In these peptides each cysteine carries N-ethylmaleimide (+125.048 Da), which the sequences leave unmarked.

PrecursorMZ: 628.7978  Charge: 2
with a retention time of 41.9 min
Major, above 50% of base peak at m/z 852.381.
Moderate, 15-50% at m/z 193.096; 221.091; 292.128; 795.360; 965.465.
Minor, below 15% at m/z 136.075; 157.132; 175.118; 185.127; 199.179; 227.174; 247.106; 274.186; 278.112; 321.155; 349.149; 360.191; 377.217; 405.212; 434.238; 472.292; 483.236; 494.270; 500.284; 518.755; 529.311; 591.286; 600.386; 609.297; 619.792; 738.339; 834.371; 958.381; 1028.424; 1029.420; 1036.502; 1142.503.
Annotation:
136.075: immonium Y
157.132: internal AI-28
175.118: y1
185.127: internal AI
193.096: a2
221.091: b2
274.186: y2
292.128: b3
377.217: a4
405.212: b4
483.236: y9^2
494.270: y4
518.755: y10^2
591.286: y5-18
609.297: y5
619.792: parent-18^2
738.339: y6
795.360: y7
834.371: y8-18
852.381: y8
965.465: y9
1036.502: y10
Peptide call: GYAIGGEDGYVR (prob. 99%)
Matched intensity: 91%; Residues the ladder does not order: G1-Y2, G9-Y10

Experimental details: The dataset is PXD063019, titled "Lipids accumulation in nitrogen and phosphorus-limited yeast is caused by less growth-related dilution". Species listed for the study: Yarrowia lipolytica and Rhodotorula toruloides. Conditions of this sample: strain: IFO0880; material: cells; method: label-free data-dependent acquisition, Orbitrap Fusion Lumos. Enzyme used for proteolysis: trypsin. Which fragmentation method? HCD.